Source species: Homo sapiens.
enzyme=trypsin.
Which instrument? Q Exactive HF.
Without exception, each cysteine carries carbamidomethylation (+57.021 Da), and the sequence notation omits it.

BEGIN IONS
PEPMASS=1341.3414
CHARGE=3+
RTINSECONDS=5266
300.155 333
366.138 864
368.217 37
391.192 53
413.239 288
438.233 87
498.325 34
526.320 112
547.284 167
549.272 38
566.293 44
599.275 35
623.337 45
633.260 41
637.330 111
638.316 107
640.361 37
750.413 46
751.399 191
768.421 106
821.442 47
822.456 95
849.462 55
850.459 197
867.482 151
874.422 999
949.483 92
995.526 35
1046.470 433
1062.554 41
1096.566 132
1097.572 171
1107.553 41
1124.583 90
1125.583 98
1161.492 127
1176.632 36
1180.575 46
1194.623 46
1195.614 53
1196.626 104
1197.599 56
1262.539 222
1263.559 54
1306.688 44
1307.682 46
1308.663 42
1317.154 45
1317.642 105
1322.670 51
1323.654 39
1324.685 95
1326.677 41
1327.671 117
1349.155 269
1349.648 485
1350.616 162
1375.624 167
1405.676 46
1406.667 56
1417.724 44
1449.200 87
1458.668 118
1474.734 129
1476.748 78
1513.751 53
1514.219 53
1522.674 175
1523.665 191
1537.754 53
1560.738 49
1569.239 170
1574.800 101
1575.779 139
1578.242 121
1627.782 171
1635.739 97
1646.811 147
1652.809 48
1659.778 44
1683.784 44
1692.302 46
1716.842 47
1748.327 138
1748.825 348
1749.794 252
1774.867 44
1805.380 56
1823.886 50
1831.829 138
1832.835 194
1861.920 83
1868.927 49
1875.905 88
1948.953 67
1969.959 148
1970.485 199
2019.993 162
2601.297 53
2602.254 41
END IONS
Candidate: GIEILNQVQ[Deamidated]ESLPELSNHASILIM[Oxidation]LTDGDPTEGVTDR (0.35) or GIEILNQVQESLPELSN[Deamidated]HASILIM[Oxidation]LTDGDPTEGVTDR (0.35) or GIEILNQVQESLPELSNHASILIM[Oxidation]LTDGDPTEGVTDR via the M+1 peak (0.20)
Protein match: Inter-alpha-trypsin inhibitor heavy chain H1 (ITIH1, P19827) | Location: 377-413
Fragment matches for the first candidate: 300.155 -> b(3), 391.192 -> y(3), 413.239 -> b(4), 498.325 -> a(5), 526.320 -> b(5), 547.284 -> y(5), 623.337 -> b(6)-NH3, 640.361 -> b(6), 750.413 -> b(7)-H2O, 751.399 -> b(7)-NH3, 768.421 -> b(7), 850.459 -> b(8)-NH3, 867.482 -> b(8), 874.422 -> y(8), 1046.470 -> y(10), 1097.572 -> a(10), 1107.553 -> b(10)-H2O, 1125.583 -> b(10), 1161.492 -> y(11), 1194.623 -> b(11)-H2O, 1262.539 -> y(12), 1307.682 -> b(12)-H2O, 1308.663 -> b(12)-NH3, 1317.154 -> y(25)-CH4SO++, 1349.155 -> y(25)++, 1349.648 -> y(25)++ M+1, 1375.624 -> y(13), 1405.676 -> y(26)++, 1449.200 -> y(27)++, 1458.668 -> y(14)-CH4SO, 1513.751 -> y(28)++, 1522.674 -> y(14), 1523.665 -> y(14) M+1, 1569.239 -> y(29)-H2O++, 1574.800 -> b(29)++, 1578.242 -> y(29)++, 1627.782 -> y(30)++, 1635.739 -> y(15), 1748.825 -> y(16), 1805.380 -> y(33)++, 1861.920 -> y(17), 1948.953 -> y(18), 2019.993 -> y(19)